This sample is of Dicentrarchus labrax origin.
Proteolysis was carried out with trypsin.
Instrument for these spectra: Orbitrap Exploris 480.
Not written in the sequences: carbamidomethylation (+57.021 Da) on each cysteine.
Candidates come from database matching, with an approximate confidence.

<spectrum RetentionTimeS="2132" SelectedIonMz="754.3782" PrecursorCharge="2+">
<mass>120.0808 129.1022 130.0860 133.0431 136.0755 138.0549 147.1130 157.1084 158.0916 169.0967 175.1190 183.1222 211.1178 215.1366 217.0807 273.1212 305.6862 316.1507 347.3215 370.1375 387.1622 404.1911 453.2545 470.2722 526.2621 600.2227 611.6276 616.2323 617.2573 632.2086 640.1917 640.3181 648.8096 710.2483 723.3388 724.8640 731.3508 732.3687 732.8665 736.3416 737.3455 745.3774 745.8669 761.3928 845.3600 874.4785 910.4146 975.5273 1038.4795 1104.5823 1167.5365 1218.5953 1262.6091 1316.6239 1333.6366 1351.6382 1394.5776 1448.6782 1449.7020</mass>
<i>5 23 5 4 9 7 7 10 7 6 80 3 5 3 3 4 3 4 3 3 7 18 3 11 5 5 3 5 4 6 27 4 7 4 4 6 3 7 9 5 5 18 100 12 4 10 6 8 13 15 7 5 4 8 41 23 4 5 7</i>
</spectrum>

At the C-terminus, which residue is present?
R, arginine.

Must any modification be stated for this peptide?
No modifications to list.

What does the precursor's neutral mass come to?
First m/z − 1.00728, then × 2: 1506.742 Da.

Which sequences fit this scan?
RAIEQYLTENDR
Estimated confidence: 99%

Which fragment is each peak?
136.0755  imm Y
157.1084  y1-H2O
158.0916  y1-NH3
175.1190  y1
211.1178  b2-NH3
273.1212  y2-NH3
387.1622  y3-NH3
404.1911  y3
453.2545  b4-NH3
470.2722  b4
617.2573  y5-NH3
745.3774  p-H2O++
745.8669  p-NH3++
761.3928  b6
874.4785  b7
910.4146  y7
975.5273  b8
1038.4795  y8
1104.5823  b9
1167.5365  y9
1218.5953  b10
1262.6091  y10-H2O
1316.6239  b11-NH3
1333.6366  b11
1351.6382  y11